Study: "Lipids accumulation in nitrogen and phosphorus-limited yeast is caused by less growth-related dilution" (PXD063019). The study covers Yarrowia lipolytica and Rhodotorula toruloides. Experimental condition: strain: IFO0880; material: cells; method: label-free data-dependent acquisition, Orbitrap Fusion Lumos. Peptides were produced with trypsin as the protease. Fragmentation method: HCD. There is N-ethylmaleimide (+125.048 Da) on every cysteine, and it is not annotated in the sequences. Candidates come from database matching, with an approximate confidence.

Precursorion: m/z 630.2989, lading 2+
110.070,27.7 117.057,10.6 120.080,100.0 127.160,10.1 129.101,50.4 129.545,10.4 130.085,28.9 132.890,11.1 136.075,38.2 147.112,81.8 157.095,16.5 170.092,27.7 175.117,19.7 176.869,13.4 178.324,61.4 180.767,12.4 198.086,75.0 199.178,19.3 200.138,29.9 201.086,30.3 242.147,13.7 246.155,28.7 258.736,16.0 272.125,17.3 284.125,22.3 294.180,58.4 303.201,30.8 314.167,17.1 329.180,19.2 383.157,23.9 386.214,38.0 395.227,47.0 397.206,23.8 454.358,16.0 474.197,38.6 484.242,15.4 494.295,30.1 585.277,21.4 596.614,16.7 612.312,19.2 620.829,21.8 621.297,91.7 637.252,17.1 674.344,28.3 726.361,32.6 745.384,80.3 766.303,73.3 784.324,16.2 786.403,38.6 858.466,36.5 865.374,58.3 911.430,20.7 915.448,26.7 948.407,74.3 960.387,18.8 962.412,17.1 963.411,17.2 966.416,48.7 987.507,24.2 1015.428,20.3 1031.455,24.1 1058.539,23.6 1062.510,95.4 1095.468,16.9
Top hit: QS(-18.01)FEYEVTFK
Match confidence: strong
Other contenders: nothing close
Modifications: dehydration on S2 | Monoisotopic mass: 1258.5870 Da | Precursor error: -3.0 ppm | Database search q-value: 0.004 | Order not fixed by the main ion series: Q1-S2
Annotation: 120.080 F immonium; 129.101 y1-H2O; 130.085 y1-NH3; 136.075 Y immonium; 147.112 y1; 170.092 a2; 198.086 b2; 294.180 y2; 395.227 y3; 474.197 b4; 494.295 y4; 621.297 prec-H2O++; 637.252 b5; 766.303 b6; 786.403 y6; 865.374 b7; 915.448 y7; 948.407 b8-H2O; 966.416 b8; 1062.510 y8; 1095.468 b9-H2O